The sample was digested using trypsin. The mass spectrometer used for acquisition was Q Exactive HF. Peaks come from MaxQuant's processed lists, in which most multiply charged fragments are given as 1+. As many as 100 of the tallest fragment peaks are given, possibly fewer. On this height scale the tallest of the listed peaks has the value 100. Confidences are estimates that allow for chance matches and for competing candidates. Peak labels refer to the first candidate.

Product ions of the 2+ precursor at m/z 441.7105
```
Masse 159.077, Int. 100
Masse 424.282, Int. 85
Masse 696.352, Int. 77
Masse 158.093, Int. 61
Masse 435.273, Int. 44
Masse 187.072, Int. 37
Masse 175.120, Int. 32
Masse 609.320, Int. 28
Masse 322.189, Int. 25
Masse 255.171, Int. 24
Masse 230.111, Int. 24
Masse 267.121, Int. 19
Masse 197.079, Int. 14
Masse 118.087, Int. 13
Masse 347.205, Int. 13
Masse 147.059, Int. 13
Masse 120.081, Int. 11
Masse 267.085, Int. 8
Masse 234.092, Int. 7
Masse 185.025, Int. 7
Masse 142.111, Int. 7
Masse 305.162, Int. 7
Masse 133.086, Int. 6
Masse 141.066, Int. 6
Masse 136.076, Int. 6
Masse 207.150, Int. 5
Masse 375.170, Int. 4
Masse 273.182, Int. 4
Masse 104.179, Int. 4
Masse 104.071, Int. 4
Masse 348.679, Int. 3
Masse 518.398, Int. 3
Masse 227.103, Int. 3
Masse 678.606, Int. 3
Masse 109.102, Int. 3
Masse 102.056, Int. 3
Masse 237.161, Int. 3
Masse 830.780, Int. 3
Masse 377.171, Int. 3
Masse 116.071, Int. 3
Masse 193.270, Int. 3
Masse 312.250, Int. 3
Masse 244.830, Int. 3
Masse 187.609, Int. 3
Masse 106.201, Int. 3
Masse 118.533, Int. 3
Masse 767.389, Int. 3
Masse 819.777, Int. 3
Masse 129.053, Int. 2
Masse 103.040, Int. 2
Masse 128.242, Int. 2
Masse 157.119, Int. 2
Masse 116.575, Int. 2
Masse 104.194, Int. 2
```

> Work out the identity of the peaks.
120.081: immonium F
158.093: y_1-NH3
159.077: a_2
175.120: y_1
187.072: b_2
305.162: y_4^2+
322.189: y_2
348.679: y_5^2+
375.170: internal SC[Propionamide]L
435.273: y_3
609.320: y_4
696.352: y_5
767.389: y_6

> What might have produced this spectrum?
1. DASC[Propionamide]LFR, high

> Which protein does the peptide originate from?
UDP-N-acetylglucosamine transferase subunit ALG13 (Alg13, Q9D8C3), residues 233 to 239.

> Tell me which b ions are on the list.
b2.

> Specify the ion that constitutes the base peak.
Assignment for m/z 159.077: a_2, i.e. the first 2 residues (DA), charge 1+, minus CO.